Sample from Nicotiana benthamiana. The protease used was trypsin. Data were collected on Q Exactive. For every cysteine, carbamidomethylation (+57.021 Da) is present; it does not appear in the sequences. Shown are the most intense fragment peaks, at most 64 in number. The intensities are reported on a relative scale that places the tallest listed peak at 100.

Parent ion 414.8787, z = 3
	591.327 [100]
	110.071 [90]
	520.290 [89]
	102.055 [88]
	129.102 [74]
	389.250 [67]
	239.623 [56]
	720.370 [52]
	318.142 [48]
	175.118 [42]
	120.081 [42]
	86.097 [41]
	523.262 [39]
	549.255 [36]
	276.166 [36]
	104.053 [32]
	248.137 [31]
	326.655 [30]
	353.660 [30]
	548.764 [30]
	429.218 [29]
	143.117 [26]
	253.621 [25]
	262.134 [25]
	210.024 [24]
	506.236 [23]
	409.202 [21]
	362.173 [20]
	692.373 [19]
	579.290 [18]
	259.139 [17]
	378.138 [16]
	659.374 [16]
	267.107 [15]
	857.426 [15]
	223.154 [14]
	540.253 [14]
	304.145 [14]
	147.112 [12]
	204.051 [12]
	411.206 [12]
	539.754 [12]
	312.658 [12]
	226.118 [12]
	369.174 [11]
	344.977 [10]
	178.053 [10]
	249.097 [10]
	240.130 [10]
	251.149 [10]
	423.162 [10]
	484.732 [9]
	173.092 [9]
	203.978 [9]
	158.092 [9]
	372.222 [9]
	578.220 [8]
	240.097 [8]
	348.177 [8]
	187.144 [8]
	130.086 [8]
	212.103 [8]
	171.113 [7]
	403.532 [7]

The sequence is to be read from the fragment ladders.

Precursor at m/z 414.8787 and 3+, hence neutral mass 1241.614 Da.

Reading from the C-terminal end, the y series starts at water plus a proton (19.018):
y1 175.118: +156.100 = R
y2 276.166: +101.048 = T
y3 389.250: +113.084 = L/I
y4 520.290: +131.040 = M
y5 591.327: +71.037 = A
y6 720.370: +129.043 = E
y7 857.426: +137.056 = H
Subtract the last y ion from the whole peptide (MH+): 385.20 = a stretch that the mass alone does not identify

These singly charged ions give only part of the sequence: (385.20 Da)HEAMLTR. L = Leu or Ile.

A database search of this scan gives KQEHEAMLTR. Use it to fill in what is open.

KQE accounts for the 385.20 gap (calc. 385.196).
The whole peptide comes to 1241.619 Da, against 1241.614 measured.

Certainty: confident, 99%
Identified fragments: imm(L/I) (86.097) | imm(E) (102.055) | imm(M) (104.053) | imm(H) (110.071) | b2-18^2 (120.081) | y1-17 (158.092) | y1 (175.118) | b2-17 (240.130) | int. EH-18 (249.097) | b4-17^2 (253.621) | y2-17 (259.139) | b4^2 (262.134) | int. EH (267.107) | y2 (276.166) | b5-17^2 (318.142) | b5^2 (326.655) | b6-17^2 (353.660) | b6^2 (362.173) | b3-17 (369.174) | y3-17 (372.222) | y3 (389.250) | precursor-17^3 (409.202) | y7^2 (429.218) | y8-18^2 (484.732) | b4-17 (506.236) | y4 (520.290) | b4 (523.262) | y9-18^2 (548.764) | y9-17^2 (549.255) | y5 (591.327) | y6 (720.370) | y7 (857.426)